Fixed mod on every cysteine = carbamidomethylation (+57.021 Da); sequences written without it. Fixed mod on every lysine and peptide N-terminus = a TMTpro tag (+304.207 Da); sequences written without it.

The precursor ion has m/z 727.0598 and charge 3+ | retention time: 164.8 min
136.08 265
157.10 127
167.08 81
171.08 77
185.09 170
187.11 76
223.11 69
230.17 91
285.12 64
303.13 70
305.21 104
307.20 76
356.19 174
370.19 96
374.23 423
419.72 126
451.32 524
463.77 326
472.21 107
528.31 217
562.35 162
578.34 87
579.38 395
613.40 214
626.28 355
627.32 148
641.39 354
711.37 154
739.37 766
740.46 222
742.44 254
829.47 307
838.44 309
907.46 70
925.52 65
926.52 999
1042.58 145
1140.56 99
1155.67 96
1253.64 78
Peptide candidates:
  S(+79.97)PGIVSTNLPSYQK: 0.99
PTMs: phosphorylation on S1 | Error: -0.3 ppm | Bond coverage: 10 of 13 | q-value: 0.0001 | Protein: Myotubularin-related protein 13 (SBF2, Q86WG5) | Measured neutral mass: 2178.158 Da | Stretches of unproven order: P2-G3, S6-N8
Fragment matches:
136.08: Imm-Y
157.10: internal PS-CO
167.08: internal PS-H2O
185.09: internal PS
187.11: internal VS
285.12: internal STN-H2O
303.13: internal STN
305.21: intact tag
451.32: y1+
463.77: y5++
472.21: b1+
528.31: b3-H3PO4+
562.35: y2-NH3+
579.38: y2+
626.28: b3+
641.39: b4-H3PO4+
711.37: a4+
739.37: b4+
740.46: b5-H3PO4+
742.44: y3+
829.47: y4+
838.44: b5+
907.46: b6-H2O+
926.52: y5+
1042.58: b8-H3PO4+
1140.56: b8+
1155.67: b9-H3PO4+
1253.64: b9+

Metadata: The analysed material came from Homo sapiens. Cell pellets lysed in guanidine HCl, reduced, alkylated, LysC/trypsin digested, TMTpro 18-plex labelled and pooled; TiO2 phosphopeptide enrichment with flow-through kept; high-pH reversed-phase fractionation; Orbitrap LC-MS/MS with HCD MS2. The sample: method: TMTpro 18-plex, Orbitrap HCD MS2. Protease for the digest: trypsin. Fragmentation type: HCD.